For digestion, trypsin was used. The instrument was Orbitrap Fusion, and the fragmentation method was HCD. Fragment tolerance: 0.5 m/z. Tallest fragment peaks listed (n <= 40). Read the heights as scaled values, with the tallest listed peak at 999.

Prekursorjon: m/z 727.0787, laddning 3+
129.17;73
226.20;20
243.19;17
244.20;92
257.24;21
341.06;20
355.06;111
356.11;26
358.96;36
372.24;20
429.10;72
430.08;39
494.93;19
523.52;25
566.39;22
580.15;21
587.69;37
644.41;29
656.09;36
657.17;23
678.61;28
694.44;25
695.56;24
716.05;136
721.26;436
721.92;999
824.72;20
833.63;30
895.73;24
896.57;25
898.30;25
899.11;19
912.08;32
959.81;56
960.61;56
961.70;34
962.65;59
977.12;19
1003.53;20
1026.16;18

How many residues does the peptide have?
The peptide is 18 residues long.

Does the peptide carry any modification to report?
None.

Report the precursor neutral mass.
Take the m/z, subtract 1.00728, multiply what remains by 3, and you get 2178.214 Da.

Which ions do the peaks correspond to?
| m/z | ion |
|---|---|
| 244.20 | y2+ |
| 372.24 | y3+ |
| 587.69 | y10++ |
| 656.09 | y11++ |
| 833.63 | y14++ |
| 898.30 | y15++ |
| 257.24 | b2+ |
| 644.41 | b11-H2O++ |
| 355.06 | y3-NH3+ or b9+++ |
| 721.26 | precursor-H2O+++ |

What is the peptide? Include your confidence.
QQKEIIEHGIELFNKKPK - 0.99

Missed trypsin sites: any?
The count is 2, after K3 and K15.

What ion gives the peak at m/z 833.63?
For m/z 833.63, the assignment is y14++: the last 14 residues (IIEHGIELFNKKPK), charge 2+.